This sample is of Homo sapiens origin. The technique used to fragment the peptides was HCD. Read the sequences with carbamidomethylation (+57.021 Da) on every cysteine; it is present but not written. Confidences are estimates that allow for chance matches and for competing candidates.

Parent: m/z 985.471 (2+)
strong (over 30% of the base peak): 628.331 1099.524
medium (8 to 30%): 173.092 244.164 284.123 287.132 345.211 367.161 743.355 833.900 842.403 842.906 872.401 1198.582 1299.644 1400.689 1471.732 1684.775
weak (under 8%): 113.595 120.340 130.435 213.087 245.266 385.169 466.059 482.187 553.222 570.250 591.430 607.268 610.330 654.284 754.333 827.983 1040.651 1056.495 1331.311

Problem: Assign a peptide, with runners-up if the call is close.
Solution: TANPDATTVNIEDPGETPK
Posterior probability: 99%

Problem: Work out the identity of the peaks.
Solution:
mz,ion
173.092,b2
213.087,int(PD)
244.164,y2
284.123,int(PDA)
287.132,b3
345.211,y3
367.161,b4-NH3
385.169,int(PDAT)
482.187,b5-NH3
553.222,b6-NH3
570.250,b6
628.331,y6
743.355,y7
754.333,b8-H2O
833.900,y16-NH3++
842.403,y16++
842.906,y16++ M+1
872.401,y8
1099.524,y10
1198.582,y11
1299.644,y12
1400.689,y13
1471.732,y14

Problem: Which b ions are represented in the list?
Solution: b2, b3 and b6.

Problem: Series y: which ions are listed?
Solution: y2, y3, y6, y7, y8, y10, y11, y12, y13, y14 and y16.